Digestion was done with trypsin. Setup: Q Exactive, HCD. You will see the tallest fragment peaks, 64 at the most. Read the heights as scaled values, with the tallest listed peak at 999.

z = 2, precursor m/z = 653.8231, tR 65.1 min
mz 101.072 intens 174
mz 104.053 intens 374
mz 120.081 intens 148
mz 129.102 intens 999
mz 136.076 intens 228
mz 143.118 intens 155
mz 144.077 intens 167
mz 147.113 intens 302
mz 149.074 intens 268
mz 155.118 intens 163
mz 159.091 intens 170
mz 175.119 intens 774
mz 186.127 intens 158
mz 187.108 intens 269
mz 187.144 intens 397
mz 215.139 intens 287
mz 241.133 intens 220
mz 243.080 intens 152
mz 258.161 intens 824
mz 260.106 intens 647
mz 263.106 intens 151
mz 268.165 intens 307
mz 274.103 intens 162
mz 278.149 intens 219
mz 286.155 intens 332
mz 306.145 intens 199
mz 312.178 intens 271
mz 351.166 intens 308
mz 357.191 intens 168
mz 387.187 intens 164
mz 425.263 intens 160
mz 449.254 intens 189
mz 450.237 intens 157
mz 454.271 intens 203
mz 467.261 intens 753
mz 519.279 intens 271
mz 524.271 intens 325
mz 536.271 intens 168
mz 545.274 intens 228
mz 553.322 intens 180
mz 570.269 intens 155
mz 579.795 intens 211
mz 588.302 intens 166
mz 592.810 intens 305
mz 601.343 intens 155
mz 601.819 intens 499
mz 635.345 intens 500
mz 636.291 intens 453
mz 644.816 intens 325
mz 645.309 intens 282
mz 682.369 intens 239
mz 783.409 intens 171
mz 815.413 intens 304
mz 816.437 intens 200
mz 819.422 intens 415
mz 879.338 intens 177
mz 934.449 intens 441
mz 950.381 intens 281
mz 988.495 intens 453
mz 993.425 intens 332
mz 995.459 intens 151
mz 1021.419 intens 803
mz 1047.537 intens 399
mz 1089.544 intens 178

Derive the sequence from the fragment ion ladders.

In neutral form, the 2+ precursor at m/z 653.8231 has a mass of 1305.632 Da.

The y ions, taken from the C-terminus, build up from water plus a proton (19.018):
y1 175.119: +156.101 = R
y2 312.178: +137.059 = H
y3 425.263: +113.085 = L/I
y4 553.322: +128.059 = Q
y5 682.369: +129.047 = E
y6 819.422: +137.053 = H
y7 934.449: +115.027 = D
y8 1047.537: +113.088 = L/I
Delta (MH+ - last y): 259.10 = a gap that fits C(+57.02) + V, or M + Q (order open)

Take a proton (1.007) as the start and read the b series from the N-terminus:
b2 260.106: +259.099 = a gap that fits C(+57.02) + V, or M + Q (order open)
b 995.459: +735.353 = an unresolved gap
Gap between the last b ion and the whole peptide (MH+, less water): 293.17 = a gap that fits H + R (order open)

These singly charged ions give only part of the sequence: {259.099}LDHEQLHR. Each L may be isoleucine.

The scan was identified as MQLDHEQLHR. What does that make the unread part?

Gap 259.099 -> MQ (259.099)
Total: 1305.625 Da calculated, 1305.632 Da from the precursor.

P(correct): 0.99
Ion assignments:
- imm. Q, 101.072
- imm. M, 104.053
- y1, 175.119
- b2-NH3, 243.080
- b2, 260.106
- y2, 312.178
- y3, 425.263
- y8++, 524.271
- y4, 553.322
- y9++, 588.302
- precursor-H2O++, 644.816
- precursor-NH3++, 645.309
- y5, 682.369
- y6, 819.422
- y7, 934.449
- b8, 995.459
- y8, 1047.537